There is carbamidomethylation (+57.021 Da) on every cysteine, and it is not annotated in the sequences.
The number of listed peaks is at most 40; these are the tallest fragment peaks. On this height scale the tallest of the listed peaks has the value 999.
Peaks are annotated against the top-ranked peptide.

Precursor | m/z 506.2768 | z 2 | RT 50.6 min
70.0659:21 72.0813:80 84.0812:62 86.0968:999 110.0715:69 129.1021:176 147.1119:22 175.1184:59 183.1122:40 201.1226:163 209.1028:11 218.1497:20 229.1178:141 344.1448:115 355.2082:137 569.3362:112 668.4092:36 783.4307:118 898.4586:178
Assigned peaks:
- immonium V, 72.0813
- immonium K-17, 84.0812
- immonium L/I, 86.0968
- immonium H, 110.0715
- y1-18, 129.1021
- y1, 147.1119
- a2, 201.1226
- internal HA, 209.1028
- y2, 218.1497
- b2, 229.1178
- b3, 344.1448
- y3, 355.2082
- y5, 569.3362
- y6, 668.4092
- y7, 783.4307
- y8, 898.4586
Likeliest peptide: IDDVTIHAK 0.99
Precursor error: -0.6 ppm; Intensity explained: 95%; Backbone bonds with an ion: 7 of 8; Observed mass: 1010.539 Da; Residues the ladder does not order: T5-I6

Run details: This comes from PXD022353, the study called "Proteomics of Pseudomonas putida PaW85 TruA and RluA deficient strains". Species: Pseudomonas putida KT2440. Experimental condition: strain: PaW85 (KT2440 isogenic); material: whole cells; genotype: wild type; medium: M9 glucose + casamino acids; time: mid-log phase. The protease used was trypsin. For these measurements the instrument was LTQ Orbitrap XL.